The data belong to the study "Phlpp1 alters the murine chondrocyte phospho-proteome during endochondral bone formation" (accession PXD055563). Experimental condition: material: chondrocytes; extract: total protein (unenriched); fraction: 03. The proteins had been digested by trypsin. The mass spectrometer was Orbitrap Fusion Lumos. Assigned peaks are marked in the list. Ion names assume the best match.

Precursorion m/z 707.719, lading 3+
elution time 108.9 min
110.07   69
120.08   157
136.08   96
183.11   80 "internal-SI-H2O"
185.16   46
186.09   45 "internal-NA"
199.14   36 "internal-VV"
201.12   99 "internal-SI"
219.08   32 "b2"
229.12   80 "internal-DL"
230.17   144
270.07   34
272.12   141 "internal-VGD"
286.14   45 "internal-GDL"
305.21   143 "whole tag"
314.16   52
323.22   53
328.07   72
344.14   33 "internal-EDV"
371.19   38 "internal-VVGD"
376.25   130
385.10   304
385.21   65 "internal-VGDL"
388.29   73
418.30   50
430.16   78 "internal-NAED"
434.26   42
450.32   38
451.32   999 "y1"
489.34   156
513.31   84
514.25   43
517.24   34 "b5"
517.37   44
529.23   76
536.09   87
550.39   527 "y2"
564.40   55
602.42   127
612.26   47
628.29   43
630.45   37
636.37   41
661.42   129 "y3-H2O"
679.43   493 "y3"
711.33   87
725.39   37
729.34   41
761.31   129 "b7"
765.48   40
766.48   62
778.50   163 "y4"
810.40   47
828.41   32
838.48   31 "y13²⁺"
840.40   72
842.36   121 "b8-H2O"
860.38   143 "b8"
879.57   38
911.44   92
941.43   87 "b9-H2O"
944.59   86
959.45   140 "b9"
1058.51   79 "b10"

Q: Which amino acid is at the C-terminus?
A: Lysine, i.e. K.

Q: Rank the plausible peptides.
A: MSINAEDVVVGDLVEVK[+304.2071] (very high)

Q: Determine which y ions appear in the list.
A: y1, y2, y3, y4 and y13.

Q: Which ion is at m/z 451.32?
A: Ion y1 is the peak at m/z 451.32: the last residue (K), charge 1+.